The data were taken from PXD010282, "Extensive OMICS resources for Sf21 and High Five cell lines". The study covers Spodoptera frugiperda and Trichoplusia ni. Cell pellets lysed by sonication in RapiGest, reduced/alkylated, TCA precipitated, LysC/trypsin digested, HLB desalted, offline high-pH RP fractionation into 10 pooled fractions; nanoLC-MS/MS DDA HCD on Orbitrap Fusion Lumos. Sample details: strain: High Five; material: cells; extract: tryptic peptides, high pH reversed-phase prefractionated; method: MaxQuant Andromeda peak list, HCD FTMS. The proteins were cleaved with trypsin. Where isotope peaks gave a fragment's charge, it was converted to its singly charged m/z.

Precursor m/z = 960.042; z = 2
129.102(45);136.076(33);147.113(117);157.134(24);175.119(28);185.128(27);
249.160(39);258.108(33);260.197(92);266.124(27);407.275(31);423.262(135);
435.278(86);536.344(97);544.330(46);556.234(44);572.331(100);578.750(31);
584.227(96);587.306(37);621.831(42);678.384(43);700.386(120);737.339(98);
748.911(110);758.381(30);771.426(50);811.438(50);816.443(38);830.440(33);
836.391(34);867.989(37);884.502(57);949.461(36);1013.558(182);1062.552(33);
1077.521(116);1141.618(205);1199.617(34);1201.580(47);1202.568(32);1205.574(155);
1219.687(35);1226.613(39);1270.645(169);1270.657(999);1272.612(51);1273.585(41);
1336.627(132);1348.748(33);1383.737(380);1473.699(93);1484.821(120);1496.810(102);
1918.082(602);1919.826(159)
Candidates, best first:
* AIIHHQAIEQEILYIK: 99%
Modified residues: none
Elemental formula: C89H143N23O24
Monoisotopic mass: 1918.0676 Da
Intensity explained: 58%
Cleavages seen: 14 of 15
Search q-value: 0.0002
Source protein: COP9 signalosome complex subunit 7b (LOC113498594, A0A7E5W1I0)
Protein's organism: Trichoplusia ni
Order not shown by the fragments: A1-I2
Peak annotations: 129.102 [y1-H2O] | 136.076 [Imm-Y] | 147.113 [y1] | 157.134 [a2] | 185.128 [b2] | 258.108 [internal EQ] | 260.197 [y2] | 266.124 [internal HQ] | 407.275 [a4] | 423.262 [y3] | 435.278 [b4] | 536.344 [y4] | 572.331 [b5] | 700.386 [b6] | 748.911 [b13++] | 771.426 [b7] | 811.438 [y13++] | 830.440 [b14++] | 867.989 [y14++] | 884.502 [b8] | 1013.558 [b9] | 1141.618 [b10] | 1219.687 [y10] | 1270.657 [b11] | 1383.737 [b12] | 1484.821 [y12] | 1496.810 [b13]